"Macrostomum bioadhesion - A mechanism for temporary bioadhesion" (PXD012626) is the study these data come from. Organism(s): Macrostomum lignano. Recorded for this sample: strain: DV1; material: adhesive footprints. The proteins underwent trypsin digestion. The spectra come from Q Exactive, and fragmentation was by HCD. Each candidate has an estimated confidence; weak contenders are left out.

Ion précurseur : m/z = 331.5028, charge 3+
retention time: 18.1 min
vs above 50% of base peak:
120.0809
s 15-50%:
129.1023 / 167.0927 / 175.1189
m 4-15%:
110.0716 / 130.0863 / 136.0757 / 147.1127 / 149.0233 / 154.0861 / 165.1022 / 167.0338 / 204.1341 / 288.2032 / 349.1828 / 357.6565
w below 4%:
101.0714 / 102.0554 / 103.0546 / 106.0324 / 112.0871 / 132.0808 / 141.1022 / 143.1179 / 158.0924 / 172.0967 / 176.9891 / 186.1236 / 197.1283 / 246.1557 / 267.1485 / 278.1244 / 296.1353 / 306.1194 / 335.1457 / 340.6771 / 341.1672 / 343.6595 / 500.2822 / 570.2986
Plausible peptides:
1. FFQH[+57.0215]TAGK (0.35)
2. [+57.0215]-FFQHTAGK (0.05)
3. something else (0.60)
Localization is not certain.
Neutral mass: 991.487 Da
Explained peaks for the leading candidate: 101.0714: imm(Q), 110.0716: imm(H), 120.0809: imm(F), 129.1023: y(1)-H2O, 130.0863: y(1)-NH3, 147.1127: y(1), 186.1236: y(2)-H2O, 204.1341: y(2), 267.1485: a(2), 278.1244: internal H[+57.0215]T-H2O, 296.1353: internal H[+57.0215]T, 340.6771: y(6)-H2O²⁺, 341.1672: y(6)-NH3²⁺, 570.2986: y(5)